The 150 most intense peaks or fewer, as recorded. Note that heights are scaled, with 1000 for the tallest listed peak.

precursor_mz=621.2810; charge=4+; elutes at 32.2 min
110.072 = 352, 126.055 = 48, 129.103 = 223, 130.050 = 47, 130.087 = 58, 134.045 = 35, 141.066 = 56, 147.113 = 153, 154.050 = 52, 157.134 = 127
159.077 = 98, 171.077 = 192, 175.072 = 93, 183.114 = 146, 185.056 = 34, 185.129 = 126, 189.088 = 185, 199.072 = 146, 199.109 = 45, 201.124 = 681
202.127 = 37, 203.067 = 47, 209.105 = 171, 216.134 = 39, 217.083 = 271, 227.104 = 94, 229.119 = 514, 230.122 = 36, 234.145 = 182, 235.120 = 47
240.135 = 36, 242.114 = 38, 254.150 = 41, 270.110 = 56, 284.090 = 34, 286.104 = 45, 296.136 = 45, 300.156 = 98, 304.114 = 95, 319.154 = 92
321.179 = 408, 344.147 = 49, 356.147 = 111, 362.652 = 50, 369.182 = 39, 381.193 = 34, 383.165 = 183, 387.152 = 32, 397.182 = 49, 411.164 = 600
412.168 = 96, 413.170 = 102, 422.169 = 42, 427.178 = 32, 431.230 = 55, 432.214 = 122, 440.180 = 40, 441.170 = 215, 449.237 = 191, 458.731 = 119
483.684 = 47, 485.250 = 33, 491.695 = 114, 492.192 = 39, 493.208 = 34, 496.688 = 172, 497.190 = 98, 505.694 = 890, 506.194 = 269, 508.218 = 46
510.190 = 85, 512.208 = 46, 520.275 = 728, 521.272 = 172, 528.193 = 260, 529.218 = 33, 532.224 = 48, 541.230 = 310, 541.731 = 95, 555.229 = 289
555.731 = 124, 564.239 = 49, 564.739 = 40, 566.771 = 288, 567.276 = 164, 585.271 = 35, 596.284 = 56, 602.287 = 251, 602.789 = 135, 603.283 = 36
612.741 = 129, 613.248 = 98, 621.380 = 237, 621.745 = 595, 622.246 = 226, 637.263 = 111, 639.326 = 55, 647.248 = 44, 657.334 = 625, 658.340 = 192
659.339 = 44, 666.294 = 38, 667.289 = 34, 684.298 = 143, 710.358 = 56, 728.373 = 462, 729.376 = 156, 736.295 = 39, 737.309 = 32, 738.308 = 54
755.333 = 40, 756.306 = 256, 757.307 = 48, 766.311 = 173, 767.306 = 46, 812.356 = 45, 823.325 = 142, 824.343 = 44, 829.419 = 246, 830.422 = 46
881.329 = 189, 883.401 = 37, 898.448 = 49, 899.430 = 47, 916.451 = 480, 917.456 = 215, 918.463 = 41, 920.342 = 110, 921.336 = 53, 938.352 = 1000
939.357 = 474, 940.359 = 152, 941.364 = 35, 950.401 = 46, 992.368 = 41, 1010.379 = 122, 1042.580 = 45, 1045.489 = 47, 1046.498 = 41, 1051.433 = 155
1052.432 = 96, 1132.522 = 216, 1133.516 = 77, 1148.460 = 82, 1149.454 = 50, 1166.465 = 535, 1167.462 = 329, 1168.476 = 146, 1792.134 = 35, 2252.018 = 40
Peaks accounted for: 147.113 (y1), 234.145 (y2), 321.179 (y3), 449.237 (y4), 520.275 (y5), 657.334 (y6), 728.373 (y7), 829.419 (y8), 916.451 (y9), 458.731 (y9++), 1045.489 (y10), 1132.522 (y11), 566.771 (y11++), 602.287 (y12++), 203.067 (b2), 411.164 (b4), 508.218 (b5), 637.263 (b6), 766.311 (b7), 823.325 (b8), 938.352 (b9), 1051.433 (b10), 1166.465 (b11), 129.103 (y1-H2O), 130.087 (y1-NH3), 216.134 (y2-H2O), 431.230 (y4-H2O), 432.214 (y4-NH3), 639.326 (y6-H2O), 710.358 (y7-H2O), 898.448 (y9-H2O), 899.430 (y9-NH3), 185.056 (b2-H2O), 920.342 (b9-H2O), 1148.460 (b11-H2O), 175.072 (a2), 738.308 (a7), 141.066 (SA-H2O internal), 157.134 (LA-CO internal), 159.077 (SA internal), 171.077 (ST-H2O internal), 185.129 (LA internal), 189.088 (ST internal), 199.072 (SE-H2O internal), 199.109 (PE-CO internal), 201.124 (DL-CO internal), 209.105 (AH internal), 217.083 (SE internal), 227.104 (PE internal), 229.119 (DL internal), 235.120 (HP internal), 286.104 (SES-H2O internal), 296.136 (SAH internal), 300.156 (DLA internal), 304.114 (SES internal), 344.147 (DLD internal), 356.147 (PEE internal), 381.193 (TAHA internal), 397.182 (STAH internal), 413.170 (PEEG internal), 493.208 (HPEE internal), 528.193 (PEEGD internal), 110.072 (imm. H), 202.127 (DL-CO internal iso1), 230.122 (DL internal iso1), 412.168 (b4 iso1), 567.276 (y11++ iso1), 602.789 (y12++ iso1), 658.340 (y6 iso1), 659.339 (y6 iso2), 729.376 (y7 iso1), 830.422 (y8 iso1), 917.456 (y9 iso1), 918.463 (y9 iso2), 939.357 (b9 iso1), 940.359 (b9 iso2), 941.364 (b9 iso3), 1046.498 (y10 iso1), 1052.432 (b10 iso1), 1133.516 (y11 iso1), 1149.454 (b11-H2O iso1), 1167.462 (b11 iso1)
Matches: {"DSAHPEEGDLDLASESTAHAQSSK": "firm"}
Mods: none | Molecular formula: C100H156N30O44 | Theoretical neutral mass: 2481.0892 Da | Mass error: +2.3 ppm | Explained intensity: 67% | Residues whose order the peaks leave open: D1-S2, A3-H4

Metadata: Source organism: Homo sapiens. Which fragmentation method? HCD.